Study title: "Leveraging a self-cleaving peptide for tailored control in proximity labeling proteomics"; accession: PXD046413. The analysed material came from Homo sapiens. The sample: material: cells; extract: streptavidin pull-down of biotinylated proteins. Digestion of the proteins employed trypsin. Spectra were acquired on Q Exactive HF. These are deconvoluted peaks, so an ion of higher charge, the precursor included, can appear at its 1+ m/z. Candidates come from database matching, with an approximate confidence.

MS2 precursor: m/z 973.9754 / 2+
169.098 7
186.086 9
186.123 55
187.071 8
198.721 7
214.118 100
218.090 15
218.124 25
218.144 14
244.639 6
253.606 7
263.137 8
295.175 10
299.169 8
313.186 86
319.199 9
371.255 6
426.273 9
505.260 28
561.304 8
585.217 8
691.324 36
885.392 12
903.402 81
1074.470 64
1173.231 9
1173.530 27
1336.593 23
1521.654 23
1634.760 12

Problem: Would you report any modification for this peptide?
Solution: No, none.

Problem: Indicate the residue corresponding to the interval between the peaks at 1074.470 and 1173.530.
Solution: Delta = 99.060; match: valine (V) (residue mass 99.068).

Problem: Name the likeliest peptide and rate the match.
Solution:
* NVVLGQYVGNPDGEGEATK (99%)

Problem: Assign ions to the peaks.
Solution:
186.086: int(GQ)
186.123: a2
187.071: int(GE)
214.118: b2
263.137: int(YV)
295.175: b3-H2O
299.169: int(LGQ)
313.186: b3
319.199: y3
426.273: b4
505.260: y5
585.217: int(PDGEGE)
691.324: y7
885.392: y9-H2O
903.402: y9
1074.470: y11
1173.530: y12
1336.593: y13
1634.760: y16